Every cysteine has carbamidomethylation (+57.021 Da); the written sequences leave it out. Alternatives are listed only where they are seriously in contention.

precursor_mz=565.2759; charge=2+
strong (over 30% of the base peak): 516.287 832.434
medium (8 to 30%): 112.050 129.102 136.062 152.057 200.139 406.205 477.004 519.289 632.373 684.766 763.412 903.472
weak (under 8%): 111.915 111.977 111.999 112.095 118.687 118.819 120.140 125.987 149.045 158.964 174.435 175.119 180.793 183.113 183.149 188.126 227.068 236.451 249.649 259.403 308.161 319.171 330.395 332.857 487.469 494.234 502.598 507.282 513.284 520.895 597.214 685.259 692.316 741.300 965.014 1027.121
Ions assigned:
m/z 175.119: y1
m/z 183.113: b2-17
m/z 200.139: b2
m/z 319.171: y3
m/z 406.205: y4
m/z 513.284: b5-98
m/z 516.287: p-98^2+
m/z 519.289: y5
m/z 632.373: y6
m/z 763.412: y7
m/z 832.434: y8-98
m/z 903.472: y9-98
Match: KAS(ph)MIISGSR (99%)
Calculated mass: 1128.5362 Da; Explained intensity: 54%; Backbone bonds with an ion: 7 of 9; Observed mass: 1128.537 Da

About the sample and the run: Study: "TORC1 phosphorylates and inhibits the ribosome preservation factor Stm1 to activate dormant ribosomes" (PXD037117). The study covers Saccharomyces cerevisiae and Homo sapiens. The sample: extract: phosphopeptides (Fe(III)-IMAC enrichment). Mass spectrometer: Orbitrap Fusion Lumos.